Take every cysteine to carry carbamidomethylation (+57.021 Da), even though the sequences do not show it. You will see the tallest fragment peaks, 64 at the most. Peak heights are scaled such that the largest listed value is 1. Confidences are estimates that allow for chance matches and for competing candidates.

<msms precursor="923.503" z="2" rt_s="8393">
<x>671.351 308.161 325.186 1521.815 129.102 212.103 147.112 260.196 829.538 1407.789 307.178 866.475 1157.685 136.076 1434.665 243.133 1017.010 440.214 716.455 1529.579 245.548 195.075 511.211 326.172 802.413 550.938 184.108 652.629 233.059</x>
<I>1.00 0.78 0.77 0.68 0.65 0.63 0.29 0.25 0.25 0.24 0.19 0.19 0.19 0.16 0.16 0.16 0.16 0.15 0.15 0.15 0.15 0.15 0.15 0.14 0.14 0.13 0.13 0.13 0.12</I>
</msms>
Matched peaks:
- y1 +K, 147.11
- y2 +L, 260.20
- y6, 716.46
- y7 +L, 829.54
- y13, 1521.82
- y15^2+ +PI, 866.48
- b2 +NP, 212.10
- b3 +I, 325.19
- b4 +D, 440.21
- y1-18, 129.10
- b2-17, 195.08
- b3-18, 307.18
- b3-17, 308.16
- a2, 184.11
- internal-LE, 243.13
- internal-PID, 326.17
- imm Y, 136.08
Likeliest peptide: NPIDSYNNVLTLLELK (confidence 99%)
Modified residues: none
Elemental formula: C83H136N20O27
Calculated mass: 1844.9884 Da
Bond coverage: 8 of 15

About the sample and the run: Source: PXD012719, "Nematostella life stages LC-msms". The specimen is from Nematostella vectensis. The protease used was trypsin. MS/MS on Q Exactive, fragmentation by HCD.